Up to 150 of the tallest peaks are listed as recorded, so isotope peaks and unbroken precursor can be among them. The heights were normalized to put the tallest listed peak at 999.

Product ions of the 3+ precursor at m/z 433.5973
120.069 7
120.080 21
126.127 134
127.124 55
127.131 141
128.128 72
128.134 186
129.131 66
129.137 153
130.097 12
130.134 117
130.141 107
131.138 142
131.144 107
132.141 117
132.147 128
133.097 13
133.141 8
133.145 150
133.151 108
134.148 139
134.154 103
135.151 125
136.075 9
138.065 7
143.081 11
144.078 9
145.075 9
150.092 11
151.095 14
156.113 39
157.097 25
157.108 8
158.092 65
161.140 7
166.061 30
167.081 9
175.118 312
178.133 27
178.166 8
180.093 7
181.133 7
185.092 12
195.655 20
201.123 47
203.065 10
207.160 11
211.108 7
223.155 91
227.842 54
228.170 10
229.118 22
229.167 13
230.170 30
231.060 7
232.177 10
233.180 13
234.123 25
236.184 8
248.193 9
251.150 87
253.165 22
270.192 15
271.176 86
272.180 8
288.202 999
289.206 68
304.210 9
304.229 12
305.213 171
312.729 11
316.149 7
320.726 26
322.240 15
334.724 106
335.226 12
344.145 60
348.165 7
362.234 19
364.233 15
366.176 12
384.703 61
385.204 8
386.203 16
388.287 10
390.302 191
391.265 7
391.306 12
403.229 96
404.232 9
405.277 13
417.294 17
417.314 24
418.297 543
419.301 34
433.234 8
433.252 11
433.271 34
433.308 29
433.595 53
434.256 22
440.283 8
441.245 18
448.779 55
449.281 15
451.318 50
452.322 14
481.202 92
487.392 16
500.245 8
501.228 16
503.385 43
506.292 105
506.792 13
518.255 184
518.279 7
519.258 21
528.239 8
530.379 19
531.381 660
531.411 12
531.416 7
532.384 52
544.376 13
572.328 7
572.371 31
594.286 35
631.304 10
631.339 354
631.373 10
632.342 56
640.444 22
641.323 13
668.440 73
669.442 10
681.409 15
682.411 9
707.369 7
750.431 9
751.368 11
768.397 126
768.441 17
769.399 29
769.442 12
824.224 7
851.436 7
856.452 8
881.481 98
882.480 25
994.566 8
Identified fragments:
175.118 y1 +R
288.202 y2 +I
403.229 y3 +D
518.255 y4 +D
631.339 y5 +I
768.397 y6 +H
384.703 y6^2+
881.481 y7 +L
441.245 y7^2+
418.297 b1 +[TMTpro]-I
531.381 b2 +L
668.440 b3 +H
334.724 b3^2+
391.265 b4^2+ +I
448.779 b5^2+ +D
506.292 b6^2+ +D
157.108 y1-18
158.092 y1-17
270.192 y2-18
271.176 y2-17
386.203 y3-17
500.245 y4-18
501.228 y4-17
751.368 y6-17
390.302 a1
503.385 a2
640.444 a3
433.595 precursor^3+
201.123 internal ID-28
203.065 internal DD-28
223.155 internal LH-28
229.118 internal ID
231.060 internal DD
251.150 internal LH
344.145 internal IDD
364.233 internal LHI
366.176 internal HID
481.202 internal HIDD
305.213 tag ion
126.127 reporter ion
127.124 reporter ion
127.131 reporter ion
128.128 reporter ion
128.134 reporter ion
129.131 reporter ion
129.137 reporter ion
130.134 reporter ion
130.141 reporter ion
131.138 reporter ion
131.144 reporter ion
132.141 reporter ion
132.147 reporter ion
133.141 reporter ion
133.145 reporter ion
133.151 reporter ion
134.148 reporter ion
134.154 reporter ion
135.151 reporter ion
272.180 y2-17 13C
289.206 y2 13C
335.226 b3^2+ 13C
385.204 y6^2+ 13C
391.306 a1 13C
404.232 y3 13C
419.301 b1 13C
449.281 b5^2+ 13C
506.792 b6^2+ 13C
519.258 y4 13C
532.384 b2 13C
632.342 y5 13C
669.442 b3 13C
769.399 y6 13C
882.480 y7 13C
Best candidate: [TMTpro]-ILHIDDIR, near certain, 99%
PTMs: a TMTpro tag on the N-terminus | Monoisotopic mass: 1297.7679 Da | Precursor error: +1.7 ppm | Bond coverage: 7 of 7 | Protein match: Protein DBF4 homolog A (DBF4, Q9UBU7) | Taxon: Homo sapiens | Order taken from the database: none

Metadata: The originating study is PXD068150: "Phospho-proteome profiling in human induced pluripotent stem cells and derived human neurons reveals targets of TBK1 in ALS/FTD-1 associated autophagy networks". In terms of species, the sample is from Homo sapiens. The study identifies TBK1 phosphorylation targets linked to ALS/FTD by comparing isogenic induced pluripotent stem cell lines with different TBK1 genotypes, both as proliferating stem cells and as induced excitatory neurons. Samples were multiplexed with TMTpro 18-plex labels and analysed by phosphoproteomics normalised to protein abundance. Experimental condition: method: TMTpro 18-plex, Orbitrap HCD MS2. Protease used: trypsin. Fragmented using HCD.